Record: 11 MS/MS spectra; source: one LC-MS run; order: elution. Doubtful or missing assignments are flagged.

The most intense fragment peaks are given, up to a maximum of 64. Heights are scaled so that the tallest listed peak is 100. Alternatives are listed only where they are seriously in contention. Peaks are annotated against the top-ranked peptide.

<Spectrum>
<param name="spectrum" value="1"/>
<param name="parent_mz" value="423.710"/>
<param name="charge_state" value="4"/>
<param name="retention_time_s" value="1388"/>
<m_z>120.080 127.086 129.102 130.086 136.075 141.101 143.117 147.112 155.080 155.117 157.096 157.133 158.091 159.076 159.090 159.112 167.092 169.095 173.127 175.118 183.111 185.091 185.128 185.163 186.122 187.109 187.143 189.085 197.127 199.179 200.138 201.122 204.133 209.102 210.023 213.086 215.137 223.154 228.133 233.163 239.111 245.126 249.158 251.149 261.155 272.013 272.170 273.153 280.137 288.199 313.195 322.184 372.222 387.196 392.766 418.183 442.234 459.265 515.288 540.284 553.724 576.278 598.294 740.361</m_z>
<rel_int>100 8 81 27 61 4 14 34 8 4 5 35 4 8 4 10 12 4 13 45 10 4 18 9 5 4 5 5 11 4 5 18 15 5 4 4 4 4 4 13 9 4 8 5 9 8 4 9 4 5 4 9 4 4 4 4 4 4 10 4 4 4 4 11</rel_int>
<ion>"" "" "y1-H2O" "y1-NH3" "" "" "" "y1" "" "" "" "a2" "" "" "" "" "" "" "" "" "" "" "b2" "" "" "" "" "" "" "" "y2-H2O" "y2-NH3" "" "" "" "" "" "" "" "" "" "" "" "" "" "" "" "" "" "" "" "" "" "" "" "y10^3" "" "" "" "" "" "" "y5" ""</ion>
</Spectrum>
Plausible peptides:
- ALLAAHLDEC(cam)H(cam)DAAK (25%)
- ALLAAHLDEC(cam)HD(cam)AAK (10%)
The peaks do not settle the modification site.

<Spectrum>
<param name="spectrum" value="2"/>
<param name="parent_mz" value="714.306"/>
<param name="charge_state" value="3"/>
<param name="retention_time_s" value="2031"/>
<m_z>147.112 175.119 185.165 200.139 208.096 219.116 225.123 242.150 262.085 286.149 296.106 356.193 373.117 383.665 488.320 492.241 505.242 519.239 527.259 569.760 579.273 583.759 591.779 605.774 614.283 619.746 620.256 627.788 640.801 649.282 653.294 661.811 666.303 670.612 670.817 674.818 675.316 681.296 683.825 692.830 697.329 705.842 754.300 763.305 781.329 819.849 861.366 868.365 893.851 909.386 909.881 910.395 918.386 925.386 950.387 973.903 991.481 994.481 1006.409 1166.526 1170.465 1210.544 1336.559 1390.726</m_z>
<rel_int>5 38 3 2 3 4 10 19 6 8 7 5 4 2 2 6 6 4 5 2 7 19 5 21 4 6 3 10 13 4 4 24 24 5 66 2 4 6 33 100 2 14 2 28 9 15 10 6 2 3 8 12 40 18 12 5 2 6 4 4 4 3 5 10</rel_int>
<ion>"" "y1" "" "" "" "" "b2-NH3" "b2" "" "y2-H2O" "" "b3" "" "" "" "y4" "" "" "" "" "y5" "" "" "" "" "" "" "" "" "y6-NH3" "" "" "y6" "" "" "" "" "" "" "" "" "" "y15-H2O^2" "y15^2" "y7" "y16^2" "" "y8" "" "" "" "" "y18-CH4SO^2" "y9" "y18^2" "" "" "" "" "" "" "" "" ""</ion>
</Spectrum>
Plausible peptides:
- LQNM(ox)ITGESGFGSDSSSTER with a sodium ion in place of a proton (+21.982 Da) (unlocalised) (90%)

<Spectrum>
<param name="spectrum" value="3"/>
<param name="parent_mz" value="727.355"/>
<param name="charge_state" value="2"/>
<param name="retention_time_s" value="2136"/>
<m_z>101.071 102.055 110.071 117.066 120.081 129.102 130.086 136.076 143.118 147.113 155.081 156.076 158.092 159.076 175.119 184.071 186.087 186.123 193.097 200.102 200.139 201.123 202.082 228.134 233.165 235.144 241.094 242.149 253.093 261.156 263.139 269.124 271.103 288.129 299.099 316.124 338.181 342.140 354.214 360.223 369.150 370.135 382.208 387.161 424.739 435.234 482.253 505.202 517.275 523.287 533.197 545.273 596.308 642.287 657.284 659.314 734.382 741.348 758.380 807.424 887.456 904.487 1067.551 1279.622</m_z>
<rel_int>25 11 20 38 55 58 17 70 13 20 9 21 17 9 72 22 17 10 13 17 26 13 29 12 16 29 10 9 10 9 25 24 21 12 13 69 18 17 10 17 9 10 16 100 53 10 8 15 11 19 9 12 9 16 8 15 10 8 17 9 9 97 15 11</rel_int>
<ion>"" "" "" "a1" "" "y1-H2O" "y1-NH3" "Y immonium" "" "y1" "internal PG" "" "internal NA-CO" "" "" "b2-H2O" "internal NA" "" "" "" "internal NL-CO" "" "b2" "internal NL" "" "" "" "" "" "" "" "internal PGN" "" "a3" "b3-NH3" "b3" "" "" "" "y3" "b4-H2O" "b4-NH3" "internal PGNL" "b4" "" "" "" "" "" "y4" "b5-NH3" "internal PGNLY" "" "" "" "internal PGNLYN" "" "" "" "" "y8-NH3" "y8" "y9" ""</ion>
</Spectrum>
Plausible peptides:
- (cam)-SGNAYPGNLYNVK (60%)

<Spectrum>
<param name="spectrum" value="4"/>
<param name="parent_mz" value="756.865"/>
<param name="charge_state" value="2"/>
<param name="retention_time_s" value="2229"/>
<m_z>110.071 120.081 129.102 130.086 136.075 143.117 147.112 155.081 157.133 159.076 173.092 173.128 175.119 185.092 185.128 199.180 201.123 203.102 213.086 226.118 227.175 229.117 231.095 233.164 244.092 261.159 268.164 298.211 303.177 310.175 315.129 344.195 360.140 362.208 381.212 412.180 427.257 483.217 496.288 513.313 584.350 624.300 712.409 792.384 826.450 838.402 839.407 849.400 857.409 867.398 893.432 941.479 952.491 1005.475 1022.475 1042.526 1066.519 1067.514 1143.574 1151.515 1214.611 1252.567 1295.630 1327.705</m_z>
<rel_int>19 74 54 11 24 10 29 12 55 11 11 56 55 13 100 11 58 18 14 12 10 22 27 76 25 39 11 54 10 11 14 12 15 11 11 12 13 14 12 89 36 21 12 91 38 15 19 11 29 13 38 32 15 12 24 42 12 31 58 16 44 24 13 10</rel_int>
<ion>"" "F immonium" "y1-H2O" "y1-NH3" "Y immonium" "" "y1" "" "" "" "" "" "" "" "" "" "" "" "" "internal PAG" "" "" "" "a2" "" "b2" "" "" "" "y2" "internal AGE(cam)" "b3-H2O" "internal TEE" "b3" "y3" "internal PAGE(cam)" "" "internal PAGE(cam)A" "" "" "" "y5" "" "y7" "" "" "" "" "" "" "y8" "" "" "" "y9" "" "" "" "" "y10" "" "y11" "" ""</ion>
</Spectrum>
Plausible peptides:
- LFTEETPAGE(cam)AYK (75%)

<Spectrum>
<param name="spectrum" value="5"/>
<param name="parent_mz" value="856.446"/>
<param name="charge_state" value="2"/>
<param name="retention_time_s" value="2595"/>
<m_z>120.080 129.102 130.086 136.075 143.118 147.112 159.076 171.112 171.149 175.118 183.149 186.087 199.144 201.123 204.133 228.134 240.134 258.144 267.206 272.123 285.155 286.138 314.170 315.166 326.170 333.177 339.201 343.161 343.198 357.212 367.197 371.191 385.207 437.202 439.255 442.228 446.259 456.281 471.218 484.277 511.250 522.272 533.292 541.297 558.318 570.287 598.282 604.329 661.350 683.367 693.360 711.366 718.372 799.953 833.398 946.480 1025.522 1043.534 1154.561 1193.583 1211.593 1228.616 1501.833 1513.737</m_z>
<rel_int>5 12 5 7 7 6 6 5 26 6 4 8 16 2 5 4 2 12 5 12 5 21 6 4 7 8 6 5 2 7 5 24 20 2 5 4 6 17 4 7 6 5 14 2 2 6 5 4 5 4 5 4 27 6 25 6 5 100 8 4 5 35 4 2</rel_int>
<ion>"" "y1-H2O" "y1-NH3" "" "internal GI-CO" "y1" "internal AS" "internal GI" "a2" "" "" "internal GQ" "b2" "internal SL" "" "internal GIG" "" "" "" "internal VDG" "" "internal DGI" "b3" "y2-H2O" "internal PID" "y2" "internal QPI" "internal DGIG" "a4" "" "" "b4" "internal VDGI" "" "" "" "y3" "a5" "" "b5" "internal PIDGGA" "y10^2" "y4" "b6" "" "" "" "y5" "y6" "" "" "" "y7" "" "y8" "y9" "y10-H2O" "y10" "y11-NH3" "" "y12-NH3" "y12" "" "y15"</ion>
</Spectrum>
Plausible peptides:
- VVDGIGQPIDGGASLE(cam)K (75%)

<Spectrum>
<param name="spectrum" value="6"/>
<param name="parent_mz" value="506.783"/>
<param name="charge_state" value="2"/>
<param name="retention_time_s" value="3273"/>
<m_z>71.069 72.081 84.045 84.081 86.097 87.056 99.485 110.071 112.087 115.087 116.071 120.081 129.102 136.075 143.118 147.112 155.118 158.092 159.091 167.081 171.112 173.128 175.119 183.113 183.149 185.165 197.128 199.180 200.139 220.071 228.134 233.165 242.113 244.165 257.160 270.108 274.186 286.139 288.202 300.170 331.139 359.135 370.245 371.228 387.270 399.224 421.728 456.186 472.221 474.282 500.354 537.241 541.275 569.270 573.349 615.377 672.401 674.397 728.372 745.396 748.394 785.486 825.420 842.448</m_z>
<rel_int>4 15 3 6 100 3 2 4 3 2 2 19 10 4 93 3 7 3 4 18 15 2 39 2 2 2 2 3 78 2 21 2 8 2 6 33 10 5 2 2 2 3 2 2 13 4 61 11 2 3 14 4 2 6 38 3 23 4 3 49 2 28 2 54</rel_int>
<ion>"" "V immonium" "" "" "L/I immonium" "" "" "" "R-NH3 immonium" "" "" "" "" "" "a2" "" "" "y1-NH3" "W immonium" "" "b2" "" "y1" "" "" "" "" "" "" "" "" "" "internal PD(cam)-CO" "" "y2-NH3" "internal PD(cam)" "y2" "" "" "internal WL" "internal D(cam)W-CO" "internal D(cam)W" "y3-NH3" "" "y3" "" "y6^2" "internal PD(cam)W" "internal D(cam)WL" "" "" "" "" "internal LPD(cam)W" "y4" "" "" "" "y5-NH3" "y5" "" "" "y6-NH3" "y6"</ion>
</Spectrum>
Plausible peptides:
- GLPD(cam)WLVR (90%)

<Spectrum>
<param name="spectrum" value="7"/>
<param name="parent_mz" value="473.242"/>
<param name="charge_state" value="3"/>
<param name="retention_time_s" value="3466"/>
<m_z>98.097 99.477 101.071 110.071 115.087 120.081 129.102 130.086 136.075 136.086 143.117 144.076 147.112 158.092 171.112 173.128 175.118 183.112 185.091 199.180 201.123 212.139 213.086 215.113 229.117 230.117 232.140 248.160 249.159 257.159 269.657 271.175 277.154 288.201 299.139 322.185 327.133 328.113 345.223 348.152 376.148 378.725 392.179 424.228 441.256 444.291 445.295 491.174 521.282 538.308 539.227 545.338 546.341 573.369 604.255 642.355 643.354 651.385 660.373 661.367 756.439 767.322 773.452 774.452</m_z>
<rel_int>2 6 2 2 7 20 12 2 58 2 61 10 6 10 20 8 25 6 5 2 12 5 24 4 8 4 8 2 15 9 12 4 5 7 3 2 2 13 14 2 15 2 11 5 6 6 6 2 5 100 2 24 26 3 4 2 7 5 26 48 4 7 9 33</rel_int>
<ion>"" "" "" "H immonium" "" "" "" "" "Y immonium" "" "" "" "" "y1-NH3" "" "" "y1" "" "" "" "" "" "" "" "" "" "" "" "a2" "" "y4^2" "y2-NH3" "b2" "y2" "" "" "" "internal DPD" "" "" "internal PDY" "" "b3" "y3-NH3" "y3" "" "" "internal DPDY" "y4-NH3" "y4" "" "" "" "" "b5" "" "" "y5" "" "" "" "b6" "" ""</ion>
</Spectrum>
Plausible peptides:
- YLDPDYLPH(ox)LR (75%)

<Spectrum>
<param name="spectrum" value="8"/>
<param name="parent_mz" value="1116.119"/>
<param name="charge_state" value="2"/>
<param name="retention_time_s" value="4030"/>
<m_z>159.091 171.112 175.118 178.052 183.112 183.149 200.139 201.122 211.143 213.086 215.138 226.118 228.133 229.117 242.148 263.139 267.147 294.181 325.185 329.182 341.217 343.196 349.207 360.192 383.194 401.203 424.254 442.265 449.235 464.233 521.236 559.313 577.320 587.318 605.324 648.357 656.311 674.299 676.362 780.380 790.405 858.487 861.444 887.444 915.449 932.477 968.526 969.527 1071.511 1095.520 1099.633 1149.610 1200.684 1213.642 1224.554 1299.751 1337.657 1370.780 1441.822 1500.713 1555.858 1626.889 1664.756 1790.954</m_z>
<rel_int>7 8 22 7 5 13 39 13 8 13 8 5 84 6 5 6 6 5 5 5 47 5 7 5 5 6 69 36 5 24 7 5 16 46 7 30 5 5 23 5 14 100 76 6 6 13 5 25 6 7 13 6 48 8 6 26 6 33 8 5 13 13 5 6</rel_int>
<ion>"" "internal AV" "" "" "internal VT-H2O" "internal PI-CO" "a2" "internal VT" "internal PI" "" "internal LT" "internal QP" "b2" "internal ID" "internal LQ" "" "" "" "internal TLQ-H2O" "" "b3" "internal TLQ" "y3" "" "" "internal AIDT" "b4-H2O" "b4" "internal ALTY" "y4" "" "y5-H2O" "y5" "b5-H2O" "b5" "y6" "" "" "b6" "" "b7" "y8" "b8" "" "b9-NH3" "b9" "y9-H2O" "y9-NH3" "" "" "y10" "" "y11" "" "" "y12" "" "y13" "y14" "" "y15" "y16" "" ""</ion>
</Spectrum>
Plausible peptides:
- (cam)-VALTYANAAVTLQPIAIDTTK (75%)

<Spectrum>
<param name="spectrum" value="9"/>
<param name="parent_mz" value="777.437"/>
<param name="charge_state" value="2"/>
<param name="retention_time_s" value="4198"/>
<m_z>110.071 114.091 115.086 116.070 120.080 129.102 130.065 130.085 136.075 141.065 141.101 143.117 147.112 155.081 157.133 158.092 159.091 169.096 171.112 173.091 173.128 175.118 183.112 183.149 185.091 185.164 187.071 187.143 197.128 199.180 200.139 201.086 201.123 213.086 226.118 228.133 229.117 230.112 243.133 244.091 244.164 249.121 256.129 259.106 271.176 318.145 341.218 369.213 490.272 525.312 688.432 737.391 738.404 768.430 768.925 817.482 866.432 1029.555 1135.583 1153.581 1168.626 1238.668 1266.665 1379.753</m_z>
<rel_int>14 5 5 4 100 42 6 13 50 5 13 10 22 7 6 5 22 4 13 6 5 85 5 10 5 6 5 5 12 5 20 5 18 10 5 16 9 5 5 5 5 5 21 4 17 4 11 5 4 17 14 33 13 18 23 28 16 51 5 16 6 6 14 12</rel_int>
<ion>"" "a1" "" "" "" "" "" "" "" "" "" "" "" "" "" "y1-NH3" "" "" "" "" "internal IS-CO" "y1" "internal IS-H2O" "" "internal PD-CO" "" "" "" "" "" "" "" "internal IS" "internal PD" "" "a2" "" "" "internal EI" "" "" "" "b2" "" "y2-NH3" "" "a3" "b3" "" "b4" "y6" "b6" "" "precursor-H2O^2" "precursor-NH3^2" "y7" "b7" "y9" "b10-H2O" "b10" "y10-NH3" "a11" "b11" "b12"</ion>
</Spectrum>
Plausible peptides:
- (fo)-INIRPDEISSIIR (55%)

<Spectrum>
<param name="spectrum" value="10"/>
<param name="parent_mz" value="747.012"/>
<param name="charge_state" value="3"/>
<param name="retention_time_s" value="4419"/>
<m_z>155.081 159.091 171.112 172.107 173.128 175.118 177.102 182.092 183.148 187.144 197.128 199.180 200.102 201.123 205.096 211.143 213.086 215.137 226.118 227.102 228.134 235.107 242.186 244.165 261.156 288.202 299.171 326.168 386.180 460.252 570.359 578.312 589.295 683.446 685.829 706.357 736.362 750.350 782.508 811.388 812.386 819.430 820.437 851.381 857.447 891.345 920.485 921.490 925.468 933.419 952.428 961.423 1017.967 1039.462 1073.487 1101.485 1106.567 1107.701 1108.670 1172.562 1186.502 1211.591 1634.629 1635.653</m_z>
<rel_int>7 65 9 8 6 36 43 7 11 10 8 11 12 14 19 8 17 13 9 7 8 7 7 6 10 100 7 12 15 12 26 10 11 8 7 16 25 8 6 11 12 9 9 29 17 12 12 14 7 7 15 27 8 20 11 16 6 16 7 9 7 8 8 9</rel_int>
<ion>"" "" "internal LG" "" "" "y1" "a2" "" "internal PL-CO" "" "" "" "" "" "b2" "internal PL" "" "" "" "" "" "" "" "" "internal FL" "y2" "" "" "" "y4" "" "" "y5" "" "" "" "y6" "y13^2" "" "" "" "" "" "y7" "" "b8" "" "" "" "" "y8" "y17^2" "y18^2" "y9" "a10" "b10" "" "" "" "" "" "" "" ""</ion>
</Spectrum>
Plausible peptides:
- GFLGYSDEPLVSTDFEGDLR with a sodium ion in place of a proton (+21.982 Da); the site is not settled (90%)

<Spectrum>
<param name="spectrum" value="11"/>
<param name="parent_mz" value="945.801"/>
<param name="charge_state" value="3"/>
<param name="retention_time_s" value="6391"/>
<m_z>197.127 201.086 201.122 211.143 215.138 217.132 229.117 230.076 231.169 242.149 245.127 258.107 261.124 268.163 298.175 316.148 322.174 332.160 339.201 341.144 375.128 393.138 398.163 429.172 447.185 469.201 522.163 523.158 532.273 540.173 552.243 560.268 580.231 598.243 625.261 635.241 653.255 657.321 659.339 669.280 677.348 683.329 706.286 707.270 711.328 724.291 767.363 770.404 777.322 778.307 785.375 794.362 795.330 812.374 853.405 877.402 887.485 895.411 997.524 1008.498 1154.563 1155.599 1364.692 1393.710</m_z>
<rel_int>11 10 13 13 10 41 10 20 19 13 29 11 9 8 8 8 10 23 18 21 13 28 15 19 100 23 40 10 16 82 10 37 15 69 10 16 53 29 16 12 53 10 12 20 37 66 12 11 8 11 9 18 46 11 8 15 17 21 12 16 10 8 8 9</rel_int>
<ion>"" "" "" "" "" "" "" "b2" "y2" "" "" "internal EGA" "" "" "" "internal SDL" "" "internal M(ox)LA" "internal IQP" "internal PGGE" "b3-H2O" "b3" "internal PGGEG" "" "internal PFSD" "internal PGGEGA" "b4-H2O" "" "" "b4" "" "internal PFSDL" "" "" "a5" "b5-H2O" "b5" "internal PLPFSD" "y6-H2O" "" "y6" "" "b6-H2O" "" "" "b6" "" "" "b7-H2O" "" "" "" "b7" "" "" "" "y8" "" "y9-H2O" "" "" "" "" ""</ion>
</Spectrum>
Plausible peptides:
- (cam)-DGYM(ox)LAAPGGEGAEITTIQPLPFSDLV (35%)

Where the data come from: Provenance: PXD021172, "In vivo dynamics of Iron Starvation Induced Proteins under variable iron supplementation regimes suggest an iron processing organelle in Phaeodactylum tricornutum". Biological source: Phaeodactylum tricornutum. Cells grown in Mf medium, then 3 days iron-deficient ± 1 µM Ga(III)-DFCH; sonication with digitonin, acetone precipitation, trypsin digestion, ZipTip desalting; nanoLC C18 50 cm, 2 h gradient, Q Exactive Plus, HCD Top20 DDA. Recorded for this sample: material: cells. The enzyme used for digestion was trypsin. Instrument for these spectra: Q Exactive Plus.